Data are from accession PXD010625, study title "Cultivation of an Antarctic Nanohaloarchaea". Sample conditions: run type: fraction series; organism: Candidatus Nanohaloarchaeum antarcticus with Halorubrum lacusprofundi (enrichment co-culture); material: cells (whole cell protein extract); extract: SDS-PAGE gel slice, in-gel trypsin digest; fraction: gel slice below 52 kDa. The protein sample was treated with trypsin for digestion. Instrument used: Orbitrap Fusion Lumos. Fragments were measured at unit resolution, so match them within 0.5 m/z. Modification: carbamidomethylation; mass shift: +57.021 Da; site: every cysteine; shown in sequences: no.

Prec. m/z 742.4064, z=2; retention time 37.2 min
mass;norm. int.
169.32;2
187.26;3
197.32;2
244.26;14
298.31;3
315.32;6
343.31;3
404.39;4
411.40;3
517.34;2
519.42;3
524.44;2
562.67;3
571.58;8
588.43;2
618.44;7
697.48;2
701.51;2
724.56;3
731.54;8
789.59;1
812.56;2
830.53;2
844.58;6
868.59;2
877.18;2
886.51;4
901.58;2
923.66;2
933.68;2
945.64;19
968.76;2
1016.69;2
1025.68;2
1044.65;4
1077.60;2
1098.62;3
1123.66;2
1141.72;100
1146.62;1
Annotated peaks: 404.39 y(4), 519.42 y(5), 618.44 y(6), 731.54 y(7), 844.58 y(8), 945.64 y(9), 1044.65 y(10), 1141.72 y(11), 571.58 y(11)²⁺, 187.26 b(2), 244.26 b(3), 343.31 b(4), 1123.66 y(11)-H2O, 315.32 a(4)
Best hit: DAGVPVTLIVDSAAR
Posterior probability: 0.99
Lower-ranked matches: -
Mods: none
Backbone bonds with an ion: 10 of 14
Order not fixed by the main ion series: D1-A2, S12-R15